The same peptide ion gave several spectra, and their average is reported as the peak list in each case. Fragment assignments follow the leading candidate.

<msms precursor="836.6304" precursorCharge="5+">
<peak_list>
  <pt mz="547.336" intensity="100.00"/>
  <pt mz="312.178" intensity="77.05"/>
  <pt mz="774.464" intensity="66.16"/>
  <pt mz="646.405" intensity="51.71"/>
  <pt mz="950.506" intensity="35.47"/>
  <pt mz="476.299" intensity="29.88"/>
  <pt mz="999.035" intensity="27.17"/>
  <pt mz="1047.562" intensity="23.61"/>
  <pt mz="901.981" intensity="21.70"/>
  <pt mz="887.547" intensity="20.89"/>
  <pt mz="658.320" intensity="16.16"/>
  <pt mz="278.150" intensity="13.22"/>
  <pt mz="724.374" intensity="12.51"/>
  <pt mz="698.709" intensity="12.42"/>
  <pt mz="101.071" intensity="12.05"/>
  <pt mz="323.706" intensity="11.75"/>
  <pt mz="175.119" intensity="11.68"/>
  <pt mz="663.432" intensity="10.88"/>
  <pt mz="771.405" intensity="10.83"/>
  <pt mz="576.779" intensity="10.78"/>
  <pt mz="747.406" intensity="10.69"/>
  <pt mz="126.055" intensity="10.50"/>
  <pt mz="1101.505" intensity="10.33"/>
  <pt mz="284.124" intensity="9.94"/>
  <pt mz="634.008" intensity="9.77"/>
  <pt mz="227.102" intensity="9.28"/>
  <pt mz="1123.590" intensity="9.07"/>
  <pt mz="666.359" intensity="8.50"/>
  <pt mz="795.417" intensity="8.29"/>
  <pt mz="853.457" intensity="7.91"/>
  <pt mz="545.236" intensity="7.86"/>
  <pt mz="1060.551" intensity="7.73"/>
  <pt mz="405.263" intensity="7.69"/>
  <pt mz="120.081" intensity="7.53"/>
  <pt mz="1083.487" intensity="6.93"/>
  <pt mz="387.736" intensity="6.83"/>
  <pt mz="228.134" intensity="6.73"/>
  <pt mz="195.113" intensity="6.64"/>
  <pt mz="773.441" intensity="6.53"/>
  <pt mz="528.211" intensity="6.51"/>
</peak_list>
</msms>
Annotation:
  101.071 imm. Q
  120.081 imm. F
  175.119 y1
  195.113 int. PP
  227.102 int. PE
  228.134 int. VQ
  284.124 int. PEG
  312.178 y2
  405.263 b2
  476.299 b3
  545.236 int. PEGFN
  547.336 b4
  634.008 y16^3
  646.405 b5
  658.320 int. PEGFNL
  666.359 y17^3
  698.709 y18^3
  724.374 y6
  774.464 b6
  853.457 y14^2
  887.547 b7
  901.981 y15^2
  950.506 y16^2
  999.035 y17^2
  1047.562 y18^2
Proposed sequence: [iTRAQ4plex]-FLAAVQLPEGFNLLC[Carbamidomethyl]ST[Phospho]PPPPPDTGPEK[iTRAQ4plex]LPSLDHR, probability 0.60; else [iTRAQ4plex]-FLAAVQLPEGFNLLC[Carbamidomethyl]S[Phospho]TPPPPPDTGPEK[iTRAQ4plex]LPSLDHR, probability 0.30

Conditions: The sample was obtained from Mus musculus. Fragmentation was carried out by HCD.